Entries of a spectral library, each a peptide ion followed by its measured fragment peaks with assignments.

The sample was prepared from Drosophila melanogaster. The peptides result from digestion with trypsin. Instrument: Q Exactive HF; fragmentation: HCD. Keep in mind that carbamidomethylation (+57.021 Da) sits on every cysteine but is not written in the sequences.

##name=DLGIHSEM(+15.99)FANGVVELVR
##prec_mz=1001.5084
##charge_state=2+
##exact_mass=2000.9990
Product m/z,RelativeIntensity,ion
147.112,7,
154.243,7,
175.119,43,y_1
186.124,7,
201.124,19,a_2
204.134,7,
208.072,6,
225.098,21,int HS
226.082,8,
229.118,21,b_2
244.093,19,
274.248,7,
286.140,62,b_3
317.221,9,
343.161,14,
371.230,18,a_4
387.270,30,y_3
399.152,6,
399.224,9,b_4
414.976,6,
416.179,26,
508.290,32,a_5
516.314,16,y_4
517.335,19,
536.282,58,b_5
595.322,7,a_6
615.382,21,y_5
616.393,8,
623.312,22,b_6
734.357,8,
745.446,8,
752.361,28,b_7
753.354,6,
761.393,17,
770.401,42,y_14-CH4SO++
771.470,25,y_7
793.391,22,y_14-H2O++
802.399,87,y_14++
855.448,18,
885.514,36,y_8
899.394,9,b_8
911.986,7,
912.499,8,
943.996,18,y_17++
956.558,46,y_9
960.510,30,
960.996,24,
969.512,90,precursor-CH4SO++
992.505,17,precursor-H2O++
993.002,29,precursor-NH3++
1103.627,45,y_10
1186.661,51,y_11-CH4SO
1188.641,9,
1202.593,8,
1250.642,22,y_11
1302.653,6,
1315.693,43,y_12-CH4SO
1379.693,21,y_12
1402.730,100,y_13-CH4SO
1466.730,60,y_13
1468.713,10,
1488.739,42,
1539.796,47,y_14-CH4SO
1603.787,17,y_14
Probability correct: 99%

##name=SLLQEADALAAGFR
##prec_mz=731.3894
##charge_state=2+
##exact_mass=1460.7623
Product m/z,RelativeIntensity,ion
102.416,9,
110.071,19,
119.421,10,
119.431,14,
120.081,71,F immonium
126.173,12,
126.223,10,
126.233,16,
131.118,15,
136.076,17,
136.370,9,
147.113,12,
154.014,11,
154.238,9,
173.128,73,a_2
175.118,17,y_1
177.041,9,
201.123,70,b_2
217.132,17,
242.148,46,int LQ
258.108,19,int QE
274.248,18,
302.773,11,
314.207,15,b_3
332.191,11,
379.206,12,y_3
413.853,18,
427.142,13,
438.614,10,
521.281,18,y_5
590.271,10,
634.369,15,y_6
666.618,10,
705.404,53,y_7
820.427,60,y_8
825.404,11,
891.460,82,y_9
1020.511,100,y_10
1131.534,15,y_11-NH3
1148.574,48,y_11
Probability correct: 99%

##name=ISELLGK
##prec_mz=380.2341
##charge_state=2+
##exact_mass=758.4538
Product m/z,RelativeIntensity,ion
54.555,1,
54.574,1,
54.612,1,
54.628,2,
54.636,2,
54.648,1,
54.691,1,
54.698,1,
54.717,1,
54.720,2,
54.738,1,
54.752,1,
56.822,1,
59.105,1,
61.387,1,
61.461,1,
69.071,5,
70.066,2,
72.081,2,
84.081,1,K-NH3 immonium
86.097,100,L/I immonium
86.103,1,
113.071,12,
129.102,5,y_1-H2O
147.113,4,y_1
161.074,5,
173.129,6,a_2
175.120,1,
186.123,1,y_2-H2O
189.069,4,
199.180,2,
201.124,2,b_2
204.135,13,y_2
213.086,1,
215.139,1,
217.082,6,int SE
220.085,10,
220.111,2,
226.155,3,
244.165,15,
317.218,9,y_3
330.166,11,b_3
430.300,5,y_4
559.351,1,
646.372,3,y_6
Probability correct: 85%
Other candidates: ITDIIGK (prob. 15%)

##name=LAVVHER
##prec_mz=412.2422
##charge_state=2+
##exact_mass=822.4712
Product m/z,RelativeIntensity,ion
58.551,3,
58.568,3,
58.585,7,
58.590,3,
58.628,3,
58.665,4,
58.668,3,
58.671,3,
58.683,3,
58.695,3,
58.707,4,
60.929,4,
60.950,7,
61.039,3,
61.042,4,
61.055,3,
61.058,3,
61.067,3,
61.080,3,
63.462,4,
63.548,3,
63.560,3,
66.133,3,
66.279,3,
70.066,5,
72.082,50,V immonium
74.061,3,
84.045,4,E-H2O immonium
84.081,11,
86.097,100,L/I immonium
110.072,15,H immonium
120.081,49,
129.103,20,
130.086,9,
143.118,9,
147.113,15,
156.076,3,
157.134,42,a_2
171.149,13,
175.120,23,y_1
176.107,20,
185.128,42,b_2
215.139,3,
220.185,26,
221.112,11,
221.130,12,
231.113,4,
239.176,4,
249.123,3,
270.648,13,y_4++
284.196,9,b_3
287.670,3,
304.161,4,y_2
320.181,11,y_5++
321.663,17,
355.702,14,y_6++
375.197,3,
424.198,3,y_3-NH3
441.220,29,y_3
476.246,10,
540.289,22,y_4
577.293,22,
639.355,17,y_5
678.351,3,
Probability correct: 99%

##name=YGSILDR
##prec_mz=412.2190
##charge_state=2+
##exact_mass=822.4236
Product m/z,RelativeIntensity,ion
58.066,1,
59.027,1,
59.128,1,
59.136,1,
60.045,19,S immonium
61.547,1,
70.029,1,
70.066,8,
71.050,5,
72.081,5,
84.045,7,
84.081,4,
86.097,22,L/I immonium
87.055,1,
91.055,1,
101.071,4,
110.072,10,
117.066,4,int GS-CO
119.049,2,
123.117,4,
129.103,2,
130.087,1,
136.076,100,Y immonium
136.086,2,
141.102,2,
145.061,4,int GS
147.044,5,
148.076,7,
155.118,2,
159.092,2,
173.129,6,int SI-CO
175.119,21,y_1
186.124,8,
193.097,9,a_2
197.092,4,
201.123,2,int SI
202.107,20,
205.079,5,
207.075,2,
219.564,7,
219.592,6,
221.092,14,b_2
225.099,2,
240.134,1,int GSI-H2O
254.186,2,
258.143,1,int GSI
273.119,3,y_2-NH3
282.181,9,
290.113,3,b_3-H2O
290.146,5,y_2
299.208,6,
308.122,3,b_3
321.683,2,y_6-H2O++
327.203,17,
386.204,1,y_3-NH3
394.278,2,
394.700,2,
395.265,2,
403.231,18,y_3
516.314,5,y_4
541.349,7,
603.347,8,y_5
642.357,2,y_6-H2O
660.366,12,y_6
Probability correct: 99%